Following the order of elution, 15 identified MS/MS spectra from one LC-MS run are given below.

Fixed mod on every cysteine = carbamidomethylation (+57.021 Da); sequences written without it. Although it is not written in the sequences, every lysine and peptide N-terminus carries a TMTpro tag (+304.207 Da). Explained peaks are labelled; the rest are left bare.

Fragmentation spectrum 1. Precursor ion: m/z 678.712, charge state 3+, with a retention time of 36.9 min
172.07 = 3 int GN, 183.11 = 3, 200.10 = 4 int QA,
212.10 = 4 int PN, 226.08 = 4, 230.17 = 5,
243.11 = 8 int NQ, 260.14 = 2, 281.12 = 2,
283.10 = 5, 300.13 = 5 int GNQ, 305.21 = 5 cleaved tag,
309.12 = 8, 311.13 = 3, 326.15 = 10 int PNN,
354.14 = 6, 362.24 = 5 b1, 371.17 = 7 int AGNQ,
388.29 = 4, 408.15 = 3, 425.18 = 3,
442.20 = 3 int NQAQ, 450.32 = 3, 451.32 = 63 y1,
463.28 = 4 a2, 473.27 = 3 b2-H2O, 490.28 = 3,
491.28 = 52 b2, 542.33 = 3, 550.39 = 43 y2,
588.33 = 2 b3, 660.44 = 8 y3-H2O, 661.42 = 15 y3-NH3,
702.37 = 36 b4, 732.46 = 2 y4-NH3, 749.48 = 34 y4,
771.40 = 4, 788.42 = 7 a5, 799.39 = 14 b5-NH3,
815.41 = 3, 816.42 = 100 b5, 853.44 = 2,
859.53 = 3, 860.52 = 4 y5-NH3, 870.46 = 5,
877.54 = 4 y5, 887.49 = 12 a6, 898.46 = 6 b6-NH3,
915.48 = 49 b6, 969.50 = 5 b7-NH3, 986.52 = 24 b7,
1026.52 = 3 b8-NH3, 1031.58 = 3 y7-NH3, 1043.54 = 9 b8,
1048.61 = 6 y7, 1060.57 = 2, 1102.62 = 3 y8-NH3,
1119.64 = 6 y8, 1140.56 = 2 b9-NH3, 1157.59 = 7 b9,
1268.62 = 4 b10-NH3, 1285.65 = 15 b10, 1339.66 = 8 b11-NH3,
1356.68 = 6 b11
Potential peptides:
#1 GEPNNVAGNQAQVK, probability 0.99
Modifications: only the fixed ones; Share of listed intensity explained: 89%; Bonds covered: 13 of 13

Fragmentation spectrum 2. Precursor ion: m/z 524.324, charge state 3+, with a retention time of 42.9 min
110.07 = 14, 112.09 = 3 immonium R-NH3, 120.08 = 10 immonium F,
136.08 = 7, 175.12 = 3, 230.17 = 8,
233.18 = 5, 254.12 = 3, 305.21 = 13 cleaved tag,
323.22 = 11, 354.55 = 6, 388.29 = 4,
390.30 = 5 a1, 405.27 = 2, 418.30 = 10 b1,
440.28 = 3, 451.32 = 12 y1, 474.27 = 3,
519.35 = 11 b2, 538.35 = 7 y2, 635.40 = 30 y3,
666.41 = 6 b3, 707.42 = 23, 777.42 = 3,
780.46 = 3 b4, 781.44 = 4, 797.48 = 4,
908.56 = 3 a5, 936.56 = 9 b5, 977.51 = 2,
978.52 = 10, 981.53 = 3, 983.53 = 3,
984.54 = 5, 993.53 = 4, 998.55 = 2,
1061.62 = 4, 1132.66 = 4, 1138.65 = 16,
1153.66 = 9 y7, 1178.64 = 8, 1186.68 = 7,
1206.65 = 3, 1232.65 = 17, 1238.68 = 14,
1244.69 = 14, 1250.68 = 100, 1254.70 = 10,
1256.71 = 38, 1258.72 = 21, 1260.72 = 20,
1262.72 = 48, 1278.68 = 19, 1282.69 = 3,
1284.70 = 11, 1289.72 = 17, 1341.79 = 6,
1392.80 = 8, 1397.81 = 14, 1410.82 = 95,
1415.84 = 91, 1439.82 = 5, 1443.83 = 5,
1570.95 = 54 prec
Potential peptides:
#1 ITFNRPSK, probability 0.90
Modifications: only the fixed ones; Share of listed intensity explained: 20%; Bonds covered: 7 of 7

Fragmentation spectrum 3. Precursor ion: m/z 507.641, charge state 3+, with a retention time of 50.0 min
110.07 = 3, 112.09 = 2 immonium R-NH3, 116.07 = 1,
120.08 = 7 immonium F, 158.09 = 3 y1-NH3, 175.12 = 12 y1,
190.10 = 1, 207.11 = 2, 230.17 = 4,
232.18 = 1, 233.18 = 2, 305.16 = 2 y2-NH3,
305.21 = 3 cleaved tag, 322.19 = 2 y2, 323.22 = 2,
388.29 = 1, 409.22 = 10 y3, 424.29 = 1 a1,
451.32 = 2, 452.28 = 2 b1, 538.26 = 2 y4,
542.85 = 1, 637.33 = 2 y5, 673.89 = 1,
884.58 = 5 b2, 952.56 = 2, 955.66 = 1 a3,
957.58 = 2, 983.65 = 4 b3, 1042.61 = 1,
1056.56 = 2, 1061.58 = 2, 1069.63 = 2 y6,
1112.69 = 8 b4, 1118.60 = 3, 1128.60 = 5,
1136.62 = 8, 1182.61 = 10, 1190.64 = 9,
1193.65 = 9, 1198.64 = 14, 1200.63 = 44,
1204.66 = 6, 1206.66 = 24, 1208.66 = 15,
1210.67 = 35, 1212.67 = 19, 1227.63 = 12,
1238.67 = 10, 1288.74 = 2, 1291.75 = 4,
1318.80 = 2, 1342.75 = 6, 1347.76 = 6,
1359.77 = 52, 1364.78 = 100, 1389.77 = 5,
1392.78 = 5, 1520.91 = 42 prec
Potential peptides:
#1 FKVESFR, probability 0.90
Modifications: only the fixed ones; Share of listed intensity explained: 20%; Bonds covered: 6 of 6

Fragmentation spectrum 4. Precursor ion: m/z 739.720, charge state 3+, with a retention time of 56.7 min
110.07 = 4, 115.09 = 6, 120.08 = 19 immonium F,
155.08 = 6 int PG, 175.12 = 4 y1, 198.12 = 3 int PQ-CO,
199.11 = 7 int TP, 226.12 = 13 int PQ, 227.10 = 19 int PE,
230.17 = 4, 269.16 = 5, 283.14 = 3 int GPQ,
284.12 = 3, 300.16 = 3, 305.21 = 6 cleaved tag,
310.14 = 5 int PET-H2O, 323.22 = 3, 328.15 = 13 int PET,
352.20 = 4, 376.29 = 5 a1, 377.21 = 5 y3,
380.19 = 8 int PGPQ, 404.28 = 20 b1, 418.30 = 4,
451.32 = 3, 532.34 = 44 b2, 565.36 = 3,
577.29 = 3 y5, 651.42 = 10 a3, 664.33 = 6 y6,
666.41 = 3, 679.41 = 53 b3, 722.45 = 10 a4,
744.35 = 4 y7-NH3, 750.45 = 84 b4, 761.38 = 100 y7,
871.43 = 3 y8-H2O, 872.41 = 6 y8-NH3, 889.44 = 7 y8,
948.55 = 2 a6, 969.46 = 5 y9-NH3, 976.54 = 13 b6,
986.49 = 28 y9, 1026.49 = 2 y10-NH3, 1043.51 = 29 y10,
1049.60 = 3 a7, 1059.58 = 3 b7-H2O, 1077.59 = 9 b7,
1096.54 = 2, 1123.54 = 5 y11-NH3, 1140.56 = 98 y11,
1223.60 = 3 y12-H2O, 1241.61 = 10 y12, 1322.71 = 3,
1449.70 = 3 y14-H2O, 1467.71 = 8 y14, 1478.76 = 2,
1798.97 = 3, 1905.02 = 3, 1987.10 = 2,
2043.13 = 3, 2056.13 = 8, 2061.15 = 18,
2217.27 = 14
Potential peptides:
#1 VQFAPETPGPQPSAETTR, probability 0.99
Modifications: only the fixed ones; Share of listed intensity explained: 87%; Bonds covered: 14 of 17

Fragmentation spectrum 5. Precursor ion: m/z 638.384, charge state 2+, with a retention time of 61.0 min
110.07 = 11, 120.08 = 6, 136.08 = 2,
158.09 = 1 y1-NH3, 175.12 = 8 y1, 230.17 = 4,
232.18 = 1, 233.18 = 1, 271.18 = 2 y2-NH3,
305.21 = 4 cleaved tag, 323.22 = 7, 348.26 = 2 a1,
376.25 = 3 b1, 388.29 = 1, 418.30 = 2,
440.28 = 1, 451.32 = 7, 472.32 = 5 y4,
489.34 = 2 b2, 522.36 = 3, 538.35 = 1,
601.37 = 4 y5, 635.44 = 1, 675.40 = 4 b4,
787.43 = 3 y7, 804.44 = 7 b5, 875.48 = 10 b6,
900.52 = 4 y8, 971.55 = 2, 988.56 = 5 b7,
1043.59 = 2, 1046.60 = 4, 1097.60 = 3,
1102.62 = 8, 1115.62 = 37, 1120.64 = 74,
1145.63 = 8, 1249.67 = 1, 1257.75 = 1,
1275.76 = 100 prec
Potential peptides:
#1 ALGEEALLR, probability 0.99
Modifications: only the fixed ones; Share of listed intensity explained: 46%; Bonds covered: 7 of 8

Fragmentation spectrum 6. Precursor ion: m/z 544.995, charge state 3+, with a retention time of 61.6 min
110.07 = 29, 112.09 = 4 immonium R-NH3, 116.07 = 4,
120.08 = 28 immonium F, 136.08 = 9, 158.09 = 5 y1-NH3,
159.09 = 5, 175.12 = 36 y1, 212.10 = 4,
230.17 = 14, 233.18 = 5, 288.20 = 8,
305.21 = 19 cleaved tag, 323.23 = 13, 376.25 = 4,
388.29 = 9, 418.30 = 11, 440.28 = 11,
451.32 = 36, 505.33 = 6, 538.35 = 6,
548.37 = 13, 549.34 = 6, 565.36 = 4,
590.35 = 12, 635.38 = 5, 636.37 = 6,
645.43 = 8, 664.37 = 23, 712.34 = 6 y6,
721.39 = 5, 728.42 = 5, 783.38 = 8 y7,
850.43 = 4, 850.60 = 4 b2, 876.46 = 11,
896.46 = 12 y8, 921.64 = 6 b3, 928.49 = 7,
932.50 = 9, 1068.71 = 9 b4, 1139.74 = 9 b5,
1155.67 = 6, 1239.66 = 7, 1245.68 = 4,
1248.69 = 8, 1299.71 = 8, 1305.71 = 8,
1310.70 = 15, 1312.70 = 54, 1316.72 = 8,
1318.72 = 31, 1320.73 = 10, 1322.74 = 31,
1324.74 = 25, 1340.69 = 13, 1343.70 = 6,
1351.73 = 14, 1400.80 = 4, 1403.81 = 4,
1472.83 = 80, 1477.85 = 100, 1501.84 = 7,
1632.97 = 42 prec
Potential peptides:
#1 KLAFAFGDR, probability 0.90
Modifications: only the fixed ones; Share of listed intensity explained: 21%; Bonds covered: 6 of 8

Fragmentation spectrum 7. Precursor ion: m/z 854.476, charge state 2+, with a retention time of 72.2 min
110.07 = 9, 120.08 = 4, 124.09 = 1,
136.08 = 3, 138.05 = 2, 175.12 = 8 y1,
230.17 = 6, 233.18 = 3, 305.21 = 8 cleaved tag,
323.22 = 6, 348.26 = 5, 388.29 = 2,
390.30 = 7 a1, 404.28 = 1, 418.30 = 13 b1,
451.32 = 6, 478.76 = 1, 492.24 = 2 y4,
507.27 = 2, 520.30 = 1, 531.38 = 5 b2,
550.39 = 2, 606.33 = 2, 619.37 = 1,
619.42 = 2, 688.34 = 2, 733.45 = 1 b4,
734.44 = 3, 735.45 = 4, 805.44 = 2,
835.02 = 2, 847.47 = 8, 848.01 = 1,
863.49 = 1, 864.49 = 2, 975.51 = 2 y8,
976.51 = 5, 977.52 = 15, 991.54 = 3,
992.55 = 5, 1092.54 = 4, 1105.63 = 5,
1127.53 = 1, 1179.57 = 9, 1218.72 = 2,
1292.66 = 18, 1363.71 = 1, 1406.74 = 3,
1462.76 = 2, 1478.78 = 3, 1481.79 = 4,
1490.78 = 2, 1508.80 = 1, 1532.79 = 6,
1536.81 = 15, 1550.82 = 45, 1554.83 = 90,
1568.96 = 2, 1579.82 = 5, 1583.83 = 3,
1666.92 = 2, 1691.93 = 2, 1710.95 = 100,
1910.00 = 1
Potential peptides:
#1 ILSDEQLLSTER, probability 0.90
Modifications: only the fixed ones; Share of listed intensity explained: 10%; Bonds covered: 5 of 11

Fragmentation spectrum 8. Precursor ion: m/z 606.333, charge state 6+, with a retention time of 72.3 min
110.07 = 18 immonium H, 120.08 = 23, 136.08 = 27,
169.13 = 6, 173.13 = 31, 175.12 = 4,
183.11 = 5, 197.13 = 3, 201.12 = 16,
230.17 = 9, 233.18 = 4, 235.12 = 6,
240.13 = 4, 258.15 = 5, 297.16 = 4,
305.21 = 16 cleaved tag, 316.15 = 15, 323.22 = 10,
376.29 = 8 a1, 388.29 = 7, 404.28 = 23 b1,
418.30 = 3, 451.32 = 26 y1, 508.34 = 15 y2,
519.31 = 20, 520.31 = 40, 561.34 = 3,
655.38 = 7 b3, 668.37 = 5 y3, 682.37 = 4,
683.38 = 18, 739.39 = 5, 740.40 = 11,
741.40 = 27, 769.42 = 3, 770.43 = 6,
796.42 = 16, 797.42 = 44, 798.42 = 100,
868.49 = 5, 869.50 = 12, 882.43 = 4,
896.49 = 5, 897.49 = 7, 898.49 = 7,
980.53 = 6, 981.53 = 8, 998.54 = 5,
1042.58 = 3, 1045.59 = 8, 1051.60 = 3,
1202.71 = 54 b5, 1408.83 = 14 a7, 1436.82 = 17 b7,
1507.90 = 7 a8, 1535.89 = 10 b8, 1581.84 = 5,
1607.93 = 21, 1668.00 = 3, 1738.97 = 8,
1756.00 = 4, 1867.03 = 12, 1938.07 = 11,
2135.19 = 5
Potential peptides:
#1 VNHKDPHVAMQALTLLGACVSNCGK, probability 0.90
Modifications: only the fixed ones; Share of listed intensity explained: 26%; Bonds covered: 8 of 24

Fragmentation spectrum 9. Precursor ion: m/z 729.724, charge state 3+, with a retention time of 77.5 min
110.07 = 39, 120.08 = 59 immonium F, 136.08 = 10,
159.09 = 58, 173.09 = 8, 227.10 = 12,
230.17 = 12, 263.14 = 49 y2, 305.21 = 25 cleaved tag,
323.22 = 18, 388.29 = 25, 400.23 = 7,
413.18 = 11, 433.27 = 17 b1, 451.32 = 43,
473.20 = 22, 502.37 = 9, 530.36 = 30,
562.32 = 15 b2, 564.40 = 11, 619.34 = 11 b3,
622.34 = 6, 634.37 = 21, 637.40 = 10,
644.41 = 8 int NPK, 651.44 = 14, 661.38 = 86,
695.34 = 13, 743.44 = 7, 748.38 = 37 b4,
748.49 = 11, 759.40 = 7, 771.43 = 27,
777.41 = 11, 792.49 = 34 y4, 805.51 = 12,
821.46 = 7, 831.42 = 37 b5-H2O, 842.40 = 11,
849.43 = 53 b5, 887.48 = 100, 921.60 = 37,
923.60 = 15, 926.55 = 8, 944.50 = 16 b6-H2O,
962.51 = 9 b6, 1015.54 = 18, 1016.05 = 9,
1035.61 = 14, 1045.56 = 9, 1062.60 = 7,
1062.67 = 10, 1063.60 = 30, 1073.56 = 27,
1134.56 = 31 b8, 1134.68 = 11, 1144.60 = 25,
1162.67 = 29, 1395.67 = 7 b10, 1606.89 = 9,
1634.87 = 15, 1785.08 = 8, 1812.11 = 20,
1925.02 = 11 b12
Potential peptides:
#1 QEGETIGDFNPKPF, probability 0.99
Modifications: only the fixed ones; Share of listed intensity explained: 30%; Bonds covered: 9 of 13

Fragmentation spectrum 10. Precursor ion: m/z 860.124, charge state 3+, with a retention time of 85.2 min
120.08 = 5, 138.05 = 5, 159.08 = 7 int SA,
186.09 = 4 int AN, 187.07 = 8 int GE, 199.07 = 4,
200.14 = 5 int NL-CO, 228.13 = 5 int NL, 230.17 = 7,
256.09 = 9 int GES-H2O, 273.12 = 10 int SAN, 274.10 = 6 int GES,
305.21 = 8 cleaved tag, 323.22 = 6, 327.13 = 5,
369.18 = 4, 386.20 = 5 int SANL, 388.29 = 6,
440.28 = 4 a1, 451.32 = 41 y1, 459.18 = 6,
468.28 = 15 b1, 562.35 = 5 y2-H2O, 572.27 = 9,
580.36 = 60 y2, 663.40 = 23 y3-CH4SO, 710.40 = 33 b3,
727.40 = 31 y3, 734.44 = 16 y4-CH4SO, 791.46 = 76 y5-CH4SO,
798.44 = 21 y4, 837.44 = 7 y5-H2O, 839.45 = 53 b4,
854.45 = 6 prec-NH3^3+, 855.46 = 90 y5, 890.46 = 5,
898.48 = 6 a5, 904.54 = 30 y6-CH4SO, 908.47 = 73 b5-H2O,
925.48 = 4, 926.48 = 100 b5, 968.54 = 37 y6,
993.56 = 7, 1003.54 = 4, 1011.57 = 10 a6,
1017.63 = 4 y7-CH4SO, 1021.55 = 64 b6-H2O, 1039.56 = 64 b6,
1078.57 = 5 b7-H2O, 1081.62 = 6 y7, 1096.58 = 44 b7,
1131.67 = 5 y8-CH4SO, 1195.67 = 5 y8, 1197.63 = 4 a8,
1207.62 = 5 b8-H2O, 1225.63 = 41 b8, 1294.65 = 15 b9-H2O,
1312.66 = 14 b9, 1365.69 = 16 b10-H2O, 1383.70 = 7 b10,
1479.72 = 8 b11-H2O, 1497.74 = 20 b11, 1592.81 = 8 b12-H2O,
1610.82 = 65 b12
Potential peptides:
#1 YIEESIGESANLLGAM(+15.99)EK, probability 0.99
Modifications: oxidation on M16; Share of listed intensity explained: 94%; Bonds covered: 16 of 17

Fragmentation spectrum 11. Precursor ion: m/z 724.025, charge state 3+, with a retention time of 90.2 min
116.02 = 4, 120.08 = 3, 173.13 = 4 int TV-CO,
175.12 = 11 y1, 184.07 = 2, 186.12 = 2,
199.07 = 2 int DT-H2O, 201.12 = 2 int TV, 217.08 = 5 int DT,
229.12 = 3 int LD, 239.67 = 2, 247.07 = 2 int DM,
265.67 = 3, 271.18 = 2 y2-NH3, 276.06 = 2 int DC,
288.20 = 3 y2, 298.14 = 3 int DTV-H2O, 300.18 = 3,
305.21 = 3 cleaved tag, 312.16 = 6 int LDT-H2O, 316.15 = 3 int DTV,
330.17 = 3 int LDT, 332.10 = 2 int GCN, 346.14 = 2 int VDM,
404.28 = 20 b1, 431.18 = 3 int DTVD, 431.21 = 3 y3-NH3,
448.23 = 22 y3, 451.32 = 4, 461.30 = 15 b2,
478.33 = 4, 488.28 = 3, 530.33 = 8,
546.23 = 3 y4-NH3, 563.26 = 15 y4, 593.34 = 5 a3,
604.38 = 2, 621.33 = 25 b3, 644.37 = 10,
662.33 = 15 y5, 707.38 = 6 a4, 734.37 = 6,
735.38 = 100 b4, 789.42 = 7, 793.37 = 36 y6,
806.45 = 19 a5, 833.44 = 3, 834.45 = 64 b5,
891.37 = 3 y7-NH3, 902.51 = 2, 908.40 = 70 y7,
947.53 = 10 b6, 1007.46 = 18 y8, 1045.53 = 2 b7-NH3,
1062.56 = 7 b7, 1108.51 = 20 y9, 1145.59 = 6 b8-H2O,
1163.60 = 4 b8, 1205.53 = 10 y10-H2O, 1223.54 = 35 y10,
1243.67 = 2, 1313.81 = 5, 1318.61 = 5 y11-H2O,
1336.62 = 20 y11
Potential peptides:
#1 VGCNVLDTVDMVDCLR, probability 0.99
Modifications: only the fixed ones; Share of listed intensity explained: 89%; Bonds covered: 15 of 15

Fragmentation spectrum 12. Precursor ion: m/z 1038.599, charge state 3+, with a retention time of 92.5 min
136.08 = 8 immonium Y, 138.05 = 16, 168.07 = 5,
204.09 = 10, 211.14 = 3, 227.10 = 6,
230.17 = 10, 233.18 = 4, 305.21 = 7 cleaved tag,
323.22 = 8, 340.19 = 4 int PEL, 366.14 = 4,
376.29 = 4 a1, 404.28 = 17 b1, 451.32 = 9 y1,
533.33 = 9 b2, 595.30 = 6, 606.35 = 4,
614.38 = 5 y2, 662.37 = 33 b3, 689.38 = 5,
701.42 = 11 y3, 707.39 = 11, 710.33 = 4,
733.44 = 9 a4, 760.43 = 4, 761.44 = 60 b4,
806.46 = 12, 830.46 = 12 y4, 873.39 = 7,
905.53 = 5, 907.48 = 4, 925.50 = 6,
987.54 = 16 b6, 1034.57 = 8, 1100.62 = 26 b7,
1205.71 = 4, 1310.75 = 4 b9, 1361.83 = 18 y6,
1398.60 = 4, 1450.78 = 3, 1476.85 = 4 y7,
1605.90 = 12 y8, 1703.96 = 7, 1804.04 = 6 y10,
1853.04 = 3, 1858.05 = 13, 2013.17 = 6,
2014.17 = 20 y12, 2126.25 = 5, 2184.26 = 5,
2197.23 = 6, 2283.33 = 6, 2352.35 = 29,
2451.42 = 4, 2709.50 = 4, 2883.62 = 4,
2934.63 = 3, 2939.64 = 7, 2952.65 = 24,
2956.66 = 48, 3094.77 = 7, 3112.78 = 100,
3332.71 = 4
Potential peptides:
#1 VEEVPELPLVVEDKVESYK, probability 0.99
Modifications: only the fixed ones; Share of listed intensity explained: 40%; Bonds covered: 14 of 18

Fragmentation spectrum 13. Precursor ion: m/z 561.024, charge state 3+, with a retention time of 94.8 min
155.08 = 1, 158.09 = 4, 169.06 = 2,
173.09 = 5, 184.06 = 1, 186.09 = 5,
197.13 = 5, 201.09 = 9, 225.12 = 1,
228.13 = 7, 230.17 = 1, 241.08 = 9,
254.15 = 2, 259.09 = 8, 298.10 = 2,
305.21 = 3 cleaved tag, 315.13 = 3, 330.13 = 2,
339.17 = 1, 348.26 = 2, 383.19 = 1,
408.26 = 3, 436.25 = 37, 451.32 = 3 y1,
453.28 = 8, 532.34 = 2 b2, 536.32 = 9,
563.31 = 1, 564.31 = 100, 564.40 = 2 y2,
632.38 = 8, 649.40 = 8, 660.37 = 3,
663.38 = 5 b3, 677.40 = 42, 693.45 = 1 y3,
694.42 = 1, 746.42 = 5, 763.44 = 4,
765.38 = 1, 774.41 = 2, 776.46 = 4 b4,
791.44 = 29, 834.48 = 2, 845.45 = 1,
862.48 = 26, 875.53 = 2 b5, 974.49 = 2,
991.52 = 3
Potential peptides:
#1 INMLVIELK, probability 0.90
Modifications: only the fixed ones; Share of listed intensity explained: 6%; Bonds covered: 7 of 8

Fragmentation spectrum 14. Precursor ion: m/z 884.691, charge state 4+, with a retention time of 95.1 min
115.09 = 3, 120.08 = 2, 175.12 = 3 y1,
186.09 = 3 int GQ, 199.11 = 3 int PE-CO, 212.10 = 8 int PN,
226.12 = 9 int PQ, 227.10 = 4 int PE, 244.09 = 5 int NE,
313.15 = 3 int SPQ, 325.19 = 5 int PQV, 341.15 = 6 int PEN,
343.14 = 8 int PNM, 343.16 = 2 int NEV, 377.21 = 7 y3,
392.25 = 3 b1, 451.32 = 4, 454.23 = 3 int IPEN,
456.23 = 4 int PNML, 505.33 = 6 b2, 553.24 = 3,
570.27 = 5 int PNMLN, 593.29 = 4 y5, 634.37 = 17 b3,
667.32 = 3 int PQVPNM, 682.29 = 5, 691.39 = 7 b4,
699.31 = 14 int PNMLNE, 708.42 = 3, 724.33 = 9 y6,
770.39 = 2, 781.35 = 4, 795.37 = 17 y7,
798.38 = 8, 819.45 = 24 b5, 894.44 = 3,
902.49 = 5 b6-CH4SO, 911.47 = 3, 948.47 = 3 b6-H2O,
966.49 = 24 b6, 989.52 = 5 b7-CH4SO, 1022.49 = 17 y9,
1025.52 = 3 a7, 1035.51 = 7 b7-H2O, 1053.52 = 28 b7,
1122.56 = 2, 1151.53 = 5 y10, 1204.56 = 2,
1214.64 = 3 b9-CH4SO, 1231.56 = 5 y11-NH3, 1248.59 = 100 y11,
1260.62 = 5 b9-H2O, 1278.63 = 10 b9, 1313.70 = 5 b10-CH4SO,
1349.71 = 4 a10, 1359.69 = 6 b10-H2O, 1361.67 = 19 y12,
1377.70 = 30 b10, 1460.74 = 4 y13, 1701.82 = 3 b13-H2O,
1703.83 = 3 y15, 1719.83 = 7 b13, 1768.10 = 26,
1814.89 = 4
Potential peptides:
#1 SLEGQM(+15.99)SPQVPNMLNEVIPENLAMTDTTR, probability 0.99
Modifications: oxidation on M6; Share of listed intensity explained: 87%; Bonds covered: 21 of 28

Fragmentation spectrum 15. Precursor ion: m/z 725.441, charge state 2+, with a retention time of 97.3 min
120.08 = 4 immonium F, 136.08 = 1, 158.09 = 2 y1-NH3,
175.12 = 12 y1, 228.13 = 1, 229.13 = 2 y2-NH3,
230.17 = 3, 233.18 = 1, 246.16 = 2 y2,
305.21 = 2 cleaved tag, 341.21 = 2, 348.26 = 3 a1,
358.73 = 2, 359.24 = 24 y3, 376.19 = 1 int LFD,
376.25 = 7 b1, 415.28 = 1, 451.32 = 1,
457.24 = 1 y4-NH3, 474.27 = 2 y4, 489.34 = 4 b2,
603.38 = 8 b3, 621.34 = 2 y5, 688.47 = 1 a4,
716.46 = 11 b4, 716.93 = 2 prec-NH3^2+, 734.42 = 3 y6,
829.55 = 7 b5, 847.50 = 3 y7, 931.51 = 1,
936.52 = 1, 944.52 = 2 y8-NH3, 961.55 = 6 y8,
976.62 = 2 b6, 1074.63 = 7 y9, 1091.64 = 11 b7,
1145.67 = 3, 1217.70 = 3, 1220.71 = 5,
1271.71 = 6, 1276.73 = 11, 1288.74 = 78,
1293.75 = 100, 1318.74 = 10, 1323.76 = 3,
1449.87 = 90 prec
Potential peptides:
#1 AINLLFDIAR, probability 0.99
Modifications: only the fixed ones; Share of listed intensity explained: 48%; Bonds covered: 9 of 9

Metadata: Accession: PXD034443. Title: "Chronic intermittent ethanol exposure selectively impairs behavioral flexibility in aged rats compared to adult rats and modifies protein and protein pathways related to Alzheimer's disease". The specimen is from Rattus norvegicus. Sample details: material: hippocampus; time: young adult (8 weeks old at start); tmt mix: ethanol gavage and water gavage rats; fraction: 21. Protease for the digest: trypsin. The experiment used Q Exactive HF as its mass spectrometer.